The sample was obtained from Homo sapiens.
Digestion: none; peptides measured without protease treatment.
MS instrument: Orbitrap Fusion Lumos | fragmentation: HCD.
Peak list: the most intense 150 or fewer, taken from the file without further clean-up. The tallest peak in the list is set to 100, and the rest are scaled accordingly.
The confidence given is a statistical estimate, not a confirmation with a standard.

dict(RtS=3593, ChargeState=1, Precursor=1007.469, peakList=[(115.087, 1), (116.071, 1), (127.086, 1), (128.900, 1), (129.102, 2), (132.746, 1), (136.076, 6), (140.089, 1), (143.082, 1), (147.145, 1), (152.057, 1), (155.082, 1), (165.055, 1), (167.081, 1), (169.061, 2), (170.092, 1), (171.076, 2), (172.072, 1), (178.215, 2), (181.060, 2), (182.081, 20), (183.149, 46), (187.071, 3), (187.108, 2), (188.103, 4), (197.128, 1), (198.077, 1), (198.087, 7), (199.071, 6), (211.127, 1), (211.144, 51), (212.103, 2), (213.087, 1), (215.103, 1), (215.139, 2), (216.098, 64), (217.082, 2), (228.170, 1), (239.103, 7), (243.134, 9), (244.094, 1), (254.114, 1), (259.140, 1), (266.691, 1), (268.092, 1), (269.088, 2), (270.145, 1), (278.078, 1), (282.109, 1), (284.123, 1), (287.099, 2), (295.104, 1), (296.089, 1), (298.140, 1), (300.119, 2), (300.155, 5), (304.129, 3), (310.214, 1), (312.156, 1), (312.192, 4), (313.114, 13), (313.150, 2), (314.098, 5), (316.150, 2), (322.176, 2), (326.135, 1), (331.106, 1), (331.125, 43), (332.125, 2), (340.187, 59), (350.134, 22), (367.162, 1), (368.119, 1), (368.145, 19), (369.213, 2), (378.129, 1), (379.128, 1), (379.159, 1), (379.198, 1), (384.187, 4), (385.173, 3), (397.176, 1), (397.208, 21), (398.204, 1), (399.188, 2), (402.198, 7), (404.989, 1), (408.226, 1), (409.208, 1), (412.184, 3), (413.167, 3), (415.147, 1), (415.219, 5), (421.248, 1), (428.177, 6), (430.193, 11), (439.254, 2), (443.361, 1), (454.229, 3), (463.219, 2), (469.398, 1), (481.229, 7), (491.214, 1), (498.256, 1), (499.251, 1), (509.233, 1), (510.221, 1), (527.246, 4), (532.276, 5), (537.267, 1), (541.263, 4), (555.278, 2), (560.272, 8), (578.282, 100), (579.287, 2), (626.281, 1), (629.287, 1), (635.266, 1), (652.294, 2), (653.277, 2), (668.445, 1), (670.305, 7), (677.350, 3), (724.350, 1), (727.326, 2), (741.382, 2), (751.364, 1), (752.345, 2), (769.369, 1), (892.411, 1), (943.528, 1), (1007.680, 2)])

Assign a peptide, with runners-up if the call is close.
1) NTDVPLEGY: 0.99

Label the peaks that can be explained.
578.28 is y5+; 216.10 is b2+; 340.19 is PLE internal; 211.14 is PL internal; 183.15 is PL-CO internal; 331.13 is b3+; 350.13 is y3-H2O+; 397.21 is PLEG internal; 182.08 is y1+; 368.15 is y3+; 430.19 is b4+; 243.13 is LE internal; 560.27 is y5-H2O+; 402.20 is a4+; 481.23 is y4+; 239.10 is y2+; 199.07 is TD-H2O internal; 136.08 is Y immonium; 300.16 is LEG internal; 188.10 is a2+; 527.25 is b5+; 187.07 is EG internal; 677.35 is y6+; 412.18 is b4-H2O+; 413.17 is b4-NH3+; 463.22 is y4-H2O+; 217.08 is TD internal; 579.29 is y5+ isotope; 187.11 is DV-CO internal; 332.13 is b3+ isotope; 439.25 is VPLE internal; 322.18 is PLE-H2O internal; 215.14 is LE-CO internal; 169.06 is EG-H2O internal; 316.15 is TDV internal; 741.38 is a7+; 752.35 is b7-NH3+; 751.36 is b7-H2O+; 310.21 is VPL internal; 215.10 is DV internal; 312.16 is DVP internal; 197.13 is VP internal; 769.37 is b7+; 510.22 is b5-NH3+; 509.23 is b5-H2O+; 499.25 is a5+; 298.14 is TDV-H2O internal

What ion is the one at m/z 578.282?
m/z 578.282 is identified as y5+, representing the last 5 residues (PLEGY), charge 1+.